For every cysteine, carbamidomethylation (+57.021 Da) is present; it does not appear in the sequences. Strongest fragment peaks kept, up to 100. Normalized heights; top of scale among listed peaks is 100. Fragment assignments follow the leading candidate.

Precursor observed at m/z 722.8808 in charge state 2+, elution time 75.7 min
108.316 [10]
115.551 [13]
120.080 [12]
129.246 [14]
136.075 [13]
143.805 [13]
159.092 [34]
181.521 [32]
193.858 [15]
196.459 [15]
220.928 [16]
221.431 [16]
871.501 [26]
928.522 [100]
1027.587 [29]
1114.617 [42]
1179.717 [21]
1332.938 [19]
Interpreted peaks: y9 (871.501), y10 +G (928.522), y11 +V (1027.587), y12 +S (1114.617), immonium W (159.092)
Proposed peptides:
1) GSWSVGGLALSSPAR, 0.90
Modified residues: none
Precursor mass error: +0.0 ppm
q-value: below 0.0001
Protein match: rRNA metabolism protein, SBDS family protein (TGME49_202470, S8GNT1)
Residues: 493-507
Species: Toxoplasma gondii
Measured neutral mass: 1443.747 Da

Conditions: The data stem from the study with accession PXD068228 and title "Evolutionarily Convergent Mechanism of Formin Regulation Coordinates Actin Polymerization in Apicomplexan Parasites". The sample comes from Toxoplasma gondii ME49. Recorded for this sample: strain: ME49; extract: in-gel tryptic digest. enzyme=trypsin. Measurements were performed with Orbitrap Eclipse as the instrument.